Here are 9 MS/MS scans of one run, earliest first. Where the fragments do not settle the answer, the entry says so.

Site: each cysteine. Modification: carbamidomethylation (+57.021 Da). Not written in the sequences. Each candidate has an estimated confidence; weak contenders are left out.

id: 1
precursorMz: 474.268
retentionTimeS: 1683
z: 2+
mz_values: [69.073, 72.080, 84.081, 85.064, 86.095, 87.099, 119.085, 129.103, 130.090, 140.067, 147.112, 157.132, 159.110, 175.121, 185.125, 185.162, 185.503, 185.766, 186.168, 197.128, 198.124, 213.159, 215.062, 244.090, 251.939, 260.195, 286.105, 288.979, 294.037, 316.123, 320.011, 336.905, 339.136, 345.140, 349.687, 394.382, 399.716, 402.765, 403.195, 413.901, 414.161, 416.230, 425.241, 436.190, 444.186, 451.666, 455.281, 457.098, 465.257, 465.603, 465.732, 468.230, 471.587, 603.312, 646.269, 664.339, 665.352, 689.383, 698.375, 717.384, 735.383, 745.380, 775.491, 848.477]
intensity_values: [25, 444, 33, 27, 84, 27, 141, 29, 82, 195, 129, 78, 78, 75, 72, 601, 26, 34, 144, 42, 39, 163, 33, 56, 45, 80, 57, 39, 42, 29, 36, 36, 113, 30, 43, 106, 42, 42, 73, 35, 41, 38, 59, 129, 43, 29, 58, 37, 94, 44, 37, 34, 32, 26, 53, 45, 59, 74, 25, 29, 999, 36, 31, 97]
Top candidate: VIATDTSLK - strong
What each peak is:
147.11,y1
260.20,y2
664.34,y6
735.38,y7
848.48,y8
213.16,b2
129.10,y1-H2O
717.38,y7-H2O
416.23,y8-NH3 2+
185.16,a2
157.13,int. IA-CO
185.13,int. IA
72.08,imm V
84.08,imm K-NH3
86.10,imm L/I
186.17,a2 M+1

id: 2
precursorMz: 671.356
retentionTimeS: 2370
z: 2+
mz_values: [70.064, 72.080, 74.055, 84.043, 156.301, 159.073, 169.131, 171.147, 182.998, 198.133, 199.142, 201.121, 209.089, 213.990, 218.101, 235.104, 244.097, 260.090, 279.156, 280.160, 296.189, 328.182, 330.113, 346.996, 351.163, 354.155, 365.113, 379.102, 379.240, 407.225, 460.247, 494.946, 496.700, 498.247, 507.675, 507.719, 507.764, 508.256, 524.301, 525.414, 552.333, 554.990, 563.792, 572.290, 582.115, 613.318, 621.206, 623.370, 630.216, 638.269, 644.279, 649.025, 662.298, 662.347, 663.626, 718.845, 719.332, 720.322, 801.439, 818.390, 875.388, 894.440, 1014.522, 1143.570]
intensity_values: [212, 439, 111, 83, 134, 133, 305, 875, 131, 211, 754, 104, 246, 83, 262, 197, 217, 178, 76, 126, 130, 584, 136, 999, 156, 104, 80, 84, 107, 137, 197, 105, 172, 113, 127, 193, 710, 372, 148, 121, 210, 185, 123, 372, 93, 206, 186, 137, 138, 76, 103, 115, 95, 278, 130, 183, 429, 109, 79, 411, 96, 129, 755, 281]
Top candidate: VVEPVVGSDGVER - very strong
What each peak is:
460.25,y4
662.30,y6
719.33,y7
818.39,y8
1014.52,y10
507.76,y10 2+
1143.57,y11
572.29,y11 2+
199.14,b2
328.18,b3
524.30,b5
623.37,b6
351.16,y7-H2O 2+
613.32,y12-NH3 2+
407.23,b4-H2O
171.15,a2
662.35,prec-H2O 2+
70.06,imm P
72.08,imm V
84.04,imm E-H2O

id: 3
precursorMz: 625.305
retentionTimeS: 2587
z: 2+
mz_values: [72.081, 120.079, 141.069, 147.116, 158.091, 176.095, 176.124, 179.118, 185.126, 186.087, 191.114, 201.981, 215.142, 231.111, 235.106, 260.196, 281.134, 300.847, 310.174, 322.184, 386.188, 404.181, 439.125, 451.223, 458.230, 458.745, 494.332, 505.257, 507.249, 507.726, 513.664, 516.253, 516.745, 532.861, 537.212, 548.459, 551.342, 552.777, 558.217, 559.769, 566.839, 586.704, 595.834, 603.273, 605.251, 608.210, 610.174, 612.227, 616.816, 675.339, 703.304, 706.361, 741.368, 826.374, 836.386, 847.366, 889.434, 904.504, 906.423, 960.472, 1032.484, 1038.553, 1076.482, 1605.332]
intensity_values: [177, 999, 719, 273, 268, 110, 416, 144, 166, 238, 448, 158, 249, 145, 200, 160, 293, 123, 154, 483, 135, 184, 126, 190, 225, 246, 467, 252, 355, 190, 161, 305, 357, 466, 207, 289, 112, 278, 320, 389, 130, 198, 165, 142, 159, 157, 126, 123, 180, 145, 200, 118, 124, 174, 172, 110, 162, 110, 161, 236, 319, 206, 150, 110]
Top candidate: FADLTNHEFR - strong
What each peak is:
322.18,y2
451.22,y3
516.25,y8 2+
158.09,y1-NH3
507.25,y8-H2O 2+
507.73,y8-NH3 2+
191.11,a2
120.08,imm F

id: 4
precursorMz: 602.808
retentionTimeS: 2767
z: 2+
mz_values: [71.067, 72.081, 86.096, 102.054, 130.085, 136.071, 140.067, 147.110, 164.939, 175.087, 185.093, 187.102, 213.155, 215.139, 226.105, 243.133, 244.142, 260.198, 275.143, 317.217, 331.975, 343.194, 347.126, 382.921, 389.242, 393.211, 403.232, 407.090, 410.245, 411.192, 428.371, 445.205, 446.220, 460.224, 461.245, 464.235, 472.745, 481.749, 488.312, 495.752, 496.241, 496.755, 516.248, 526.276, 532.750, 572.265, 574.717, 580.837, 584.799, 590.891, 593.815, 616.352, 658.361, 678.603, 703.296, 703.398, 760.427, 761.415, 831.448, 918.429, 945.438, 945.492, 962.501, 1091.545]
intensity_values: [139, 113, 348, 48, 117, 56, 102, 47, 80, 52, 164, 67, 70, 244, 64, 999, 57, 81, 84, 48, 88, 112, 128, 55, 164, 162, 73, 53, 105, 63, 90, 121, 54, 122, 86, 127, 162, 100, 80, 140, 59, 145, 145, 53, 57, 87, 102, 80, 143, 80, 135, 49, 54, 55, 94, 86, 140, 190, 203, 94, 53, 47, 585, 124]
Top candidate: LEMAGSQVEIK - strong
What each peak is:
147.11,y1
260.20,y2
389.24,y3
488.31,y4
703.40,y6
760.43,y7
831.45,y8
962.50,y9
481.75,y9 2+
1091.55,y10
243.13,b2
445.21,b4
945.44,b9
130.09,y1-NH3
343.19,y6-H2O 2+
472.75,y9-H2O 2+
215.14,a2
593.82,prec-H2O 2+
72.08,imm V
86.10,imm L/I

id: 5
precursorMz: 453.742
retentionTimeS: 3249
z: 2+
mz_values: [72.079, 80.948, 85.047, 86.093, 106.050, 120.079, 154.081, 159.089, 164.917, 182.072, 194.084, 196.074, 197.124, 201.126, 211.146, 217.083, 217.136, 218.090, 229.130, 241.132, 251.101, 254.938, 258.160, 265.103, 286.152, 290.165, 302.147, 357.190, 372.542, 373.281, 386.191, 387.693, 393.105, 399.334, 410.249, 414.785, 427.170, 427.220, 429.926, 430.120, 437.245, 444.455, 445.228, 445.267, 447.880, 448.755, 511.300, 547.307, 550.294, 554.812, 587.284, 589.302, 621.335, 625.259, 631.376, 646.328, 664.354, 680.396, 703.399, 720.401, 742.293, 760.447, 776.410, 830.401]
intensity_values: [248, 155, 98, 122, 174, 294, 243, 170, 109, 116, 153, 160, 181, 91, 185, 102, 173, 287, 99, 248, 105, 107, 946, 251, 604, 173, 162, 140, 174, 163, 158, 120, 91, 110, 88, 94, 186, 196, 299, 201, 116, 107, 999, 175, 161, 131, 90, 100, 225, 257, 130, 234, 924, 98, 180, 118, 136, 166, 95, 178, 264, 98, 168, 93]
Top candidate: WVAFVER - moderate
What each peak is:
550.29,y4
621.34,y5
720.40,y6
286.15,b2
357.19,b3
159.09,a1
258.16,a2
445.23,prec-NH3 2+
72.08,imm V
120.08,imm F

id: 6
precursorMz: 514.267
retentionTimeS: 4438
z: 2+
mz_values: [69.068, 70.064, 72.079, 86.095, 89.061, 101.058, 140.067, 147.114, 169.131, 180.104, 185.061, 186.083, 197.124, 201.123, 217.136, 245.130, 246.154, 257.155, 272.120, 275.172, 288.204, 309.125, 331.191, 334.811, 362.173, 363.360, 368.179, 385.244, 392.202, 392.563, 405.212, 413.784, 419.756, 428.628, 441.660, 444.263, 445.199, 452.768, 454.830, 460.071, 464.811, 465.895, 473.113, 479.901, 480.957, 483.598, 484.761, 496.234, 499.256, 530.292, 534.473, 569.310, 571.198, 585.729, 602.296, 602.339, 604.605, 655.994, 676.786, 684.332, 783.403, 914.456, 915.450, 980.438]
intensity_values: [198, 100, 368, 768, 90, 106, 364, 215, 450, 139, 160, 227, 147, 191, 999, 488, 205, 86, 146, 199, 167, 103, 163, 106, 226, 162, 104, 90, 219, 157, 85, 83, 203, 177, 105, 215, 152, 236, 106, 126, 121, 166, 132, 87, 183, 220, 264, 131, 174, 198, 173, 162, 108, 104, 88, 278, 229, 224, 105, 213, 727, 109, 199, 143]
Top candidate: LMVDFFQK - very strong
What each peak is:
147.11,y1
275.17,y2
569.31,y4
684.33,y5
783.40,y6
392.20,y6 2+
914.46,y7
245.13,b2
405.21,y3-NH3
217.14,a2
362.17,int. VDF
72.08,imm V
86.10,imm L/I

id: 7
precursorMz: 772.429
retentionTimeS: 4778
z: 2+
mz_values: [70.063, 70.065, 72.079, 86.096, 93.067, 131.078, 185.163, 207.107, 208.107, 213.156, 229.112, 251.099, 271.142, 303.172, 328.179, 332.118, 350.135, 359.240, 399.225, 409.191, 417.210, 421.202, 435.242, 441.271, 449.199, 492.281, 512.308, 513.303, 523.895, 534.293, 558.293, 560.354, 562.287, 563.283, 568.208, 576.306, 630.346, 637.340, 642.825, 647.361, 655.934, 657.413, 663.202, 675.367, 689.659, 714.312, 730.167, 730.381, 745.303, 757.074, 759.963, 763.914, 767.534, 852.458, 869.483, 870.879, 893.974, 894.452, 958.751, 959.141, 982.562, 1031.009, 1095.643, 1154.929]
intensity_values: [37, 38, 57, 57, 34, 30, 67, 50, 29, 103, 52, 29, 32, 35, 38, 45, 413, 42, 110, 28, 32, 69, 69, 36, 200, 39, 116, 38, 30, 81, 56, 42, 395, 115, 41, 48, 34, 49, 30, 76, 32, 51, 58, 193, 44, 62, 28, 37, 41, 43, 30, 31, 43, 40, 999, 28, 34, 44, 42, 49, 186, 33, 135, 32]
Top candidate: AYDVLIPDQGIALR - strong
What each peak is:
359.24,y3
657.41,y6
869.48,y8
435.24,y8 2+
982.56,y9
1095.64,y10
350.14,b3
449.20,b4
562.29,b5
675.37,b6
852.46,y8-NH3
332.12,b3-H2O
534.29,a5
763.91,prec-NH3 2+
441.27,int. DVLI
70.07,imm P
72.08,imm V
86.10,imm L/I

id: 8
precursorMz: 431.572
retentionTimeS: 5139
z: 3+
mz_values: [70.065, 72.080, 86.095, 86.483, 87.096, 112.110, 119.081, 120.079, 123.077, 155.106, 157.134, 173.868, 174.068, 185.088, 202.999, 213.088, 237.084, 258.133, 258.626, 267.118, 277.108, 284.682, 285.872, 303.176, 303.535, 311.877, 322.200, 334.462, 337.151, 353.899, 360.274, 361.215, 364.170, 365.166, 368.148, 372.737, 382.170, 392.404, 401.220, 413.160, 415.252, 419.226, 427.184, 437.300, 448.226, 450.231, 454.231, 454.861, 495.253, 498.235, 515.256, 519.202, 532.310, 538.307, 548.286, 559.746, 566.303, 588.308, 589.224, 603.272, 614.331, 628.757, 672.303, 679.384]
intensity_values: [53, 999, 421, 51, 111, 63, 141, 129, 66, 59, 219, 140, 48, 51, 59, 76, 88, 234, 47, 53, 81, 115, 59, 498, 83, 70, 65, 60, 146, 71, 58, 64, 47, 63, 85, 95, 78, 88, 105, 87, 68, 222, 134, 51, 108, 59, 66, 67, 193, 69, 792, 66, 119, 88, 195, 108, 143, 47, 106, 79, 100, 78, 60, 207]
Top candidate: AIFSFIVPDQR - very strong
What each peak is:
303.18,y2
515.26,y4
258.13,y4 2+
614.33,y5
419.23,b4
566.30,b5
679.38,b6
498.24,y4-NH3
401.22,b4-H2O
548.29,b5-H2O
157.13,a2
538.31,a5
213.09,int. PD
70.07,imm P
72.08,imm V
86.10,imm L/I
120.08,imm F

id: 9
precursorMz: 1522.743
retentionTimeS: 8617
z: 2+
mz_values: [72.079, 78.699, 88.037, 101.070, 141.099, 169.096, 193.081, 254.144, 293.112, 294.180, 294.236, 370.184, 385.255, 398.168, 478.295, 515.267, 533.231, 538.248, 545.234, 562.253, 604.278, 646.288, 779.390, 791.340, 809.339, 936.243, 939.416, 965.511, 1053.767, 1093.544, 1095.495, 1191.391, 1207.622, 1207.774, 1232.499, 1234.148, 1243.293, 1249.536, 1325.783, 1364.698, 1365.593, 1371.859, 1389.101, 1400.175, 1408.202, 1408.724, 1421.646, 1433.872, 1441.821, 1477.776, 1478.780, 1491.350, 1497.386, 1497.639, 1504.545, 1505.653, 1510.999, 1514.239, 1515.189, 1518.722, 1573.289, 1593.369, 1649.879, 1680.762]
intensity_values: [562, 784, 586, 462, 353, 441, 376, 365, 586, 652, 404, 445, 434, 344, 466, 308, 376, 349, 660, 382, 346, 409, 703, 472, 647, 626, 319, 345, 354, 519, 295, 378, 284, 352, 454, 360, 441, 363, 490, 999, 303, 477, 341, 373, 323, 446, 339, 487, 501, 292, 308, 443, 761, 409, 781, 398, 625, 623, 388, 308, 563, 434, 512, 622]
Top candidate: NDPAFTYEETVQTAISALQSVLQEDFK - very strong
What each peak is:
294.18,y2
538.25,y4
779.39,y6
965.51,y8
1093.54,y9
1364.70,y12
1477.78,y13
1649.88,y15
1408.20,y25 2+
398.17,b4
545.23,b5
646.29,b6
809.34,b7
1680.76,b15
791.34,b7-H2O
1249.54,b11-H2O
1514.24,prec-NH3 2+
72.08,imm V
101.07,imm Q
1478.78,y13 M+1

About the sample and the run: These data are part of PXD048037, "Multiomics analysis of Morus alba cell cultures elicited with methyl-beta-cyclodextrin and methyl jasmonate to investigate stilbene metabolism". This sample is of Morus alba origin. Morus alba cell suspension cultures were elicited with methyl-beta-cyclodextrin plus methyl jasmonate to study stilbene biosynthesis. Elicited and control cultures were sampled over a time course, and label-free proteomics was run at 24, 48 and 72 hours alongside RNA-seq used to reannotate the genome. Recorded for this sample: material: suspension culture cells; extract: total protein, phenol extraction, tryptic digest. Digestion of the proteins employed trypsin. Acquired on 6550 iFunnel Q-TOF LC/MS with CID.